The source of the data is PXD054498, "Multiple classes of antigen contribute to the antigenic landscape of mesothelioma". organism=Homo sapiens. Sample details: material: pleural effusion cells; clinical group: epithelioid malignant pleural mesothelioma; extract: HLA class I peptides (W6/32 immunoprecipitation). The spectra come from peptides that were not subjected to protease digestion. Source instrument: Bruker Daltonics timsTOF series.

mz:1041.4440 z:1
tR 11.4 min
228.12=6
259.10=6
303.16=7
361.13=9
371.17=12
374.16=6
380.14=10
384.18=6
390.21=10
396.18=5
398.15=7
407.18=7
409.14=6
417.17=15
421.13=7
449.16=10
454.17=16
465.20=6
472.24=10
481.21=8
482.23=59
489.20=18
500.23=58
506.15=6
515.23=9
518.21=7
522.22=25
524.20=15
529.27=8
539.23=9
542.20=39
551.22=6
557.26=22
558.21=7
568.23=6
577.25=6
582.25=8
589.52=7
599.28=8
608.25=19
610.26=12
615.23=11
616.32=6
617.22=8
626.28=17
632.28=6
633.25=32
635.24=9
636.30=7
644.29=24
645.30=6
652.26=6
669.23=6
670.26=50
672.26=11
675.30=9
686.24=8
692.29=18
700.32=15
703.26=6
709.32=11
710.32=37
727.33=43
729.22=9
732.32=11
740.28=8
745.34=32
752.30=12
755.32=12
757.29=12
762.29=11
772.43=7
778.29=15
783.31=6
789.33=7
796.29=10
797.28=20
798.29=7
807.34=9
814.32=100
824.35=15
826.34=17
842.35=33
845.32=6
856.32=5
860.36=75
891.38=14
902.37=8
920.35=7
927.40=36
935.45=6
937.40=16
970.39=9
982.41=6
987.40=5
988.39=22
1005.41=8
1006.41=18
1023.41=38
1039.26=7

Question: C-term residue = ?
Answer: Y, tyrosine.

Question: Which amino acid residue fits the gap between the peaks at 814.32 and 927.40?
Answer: The gap amounts to 113.08; the matching residue is leucine or isoleucine (L/I) at residue mass 113.08.

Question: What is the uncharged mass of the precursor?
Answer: 1040.437 Da [(m/z − 1.00728) × 1].

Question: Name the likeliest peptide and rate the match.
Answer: NIGSQGSTDY
Assignment confidence: 0.99
Not ruled out: none found

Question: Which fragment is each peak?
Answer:
* 228.12 = b2
* 361.13 = internal GSTD
* 374.16 = internal QGST
* 380.14 = y3-H2O
* 398.15 = y3
* 472.24 = a5
* 482.23 = b5-H2O
* 500.23 = b5
* 524.20 = y5-H2O
* 529.27 = a6
* 539.23 = b6-H2O
* 542.20 = y5
* 557.26 = b6
* 626.28 = b7-H2O
* 644.29 = b7
* 645.30 = b7 13C
* 652.26 = y6-H2O
* 670.26 = y6
* 727.33 = b8-H2O
* 740.28 = y7-NH3
* 745.34 = b8
* 757.29 = y7
* 796.29 = y8-H2O
* 797.28 = y8-NH3
* 798.29 = y8-NH3 13C
* 814.32 = y8
* 842.35 = b9-H2O
* 860.36 = b9
* 927.40 = y9
* 1023.41 = parent-H2O

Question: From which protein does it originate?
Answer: E3 ubiquitin-protein ligase TRIM21 (TRIM21, P19474), residues 466 to 475.

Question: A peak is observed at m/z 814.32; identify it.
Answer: That peak, m/z 814.32, is y8: the last 8 residues (GSQGSTDY), charge 1+.

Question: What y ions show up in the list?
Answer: y3, y5, y6, y7, y8 and y9.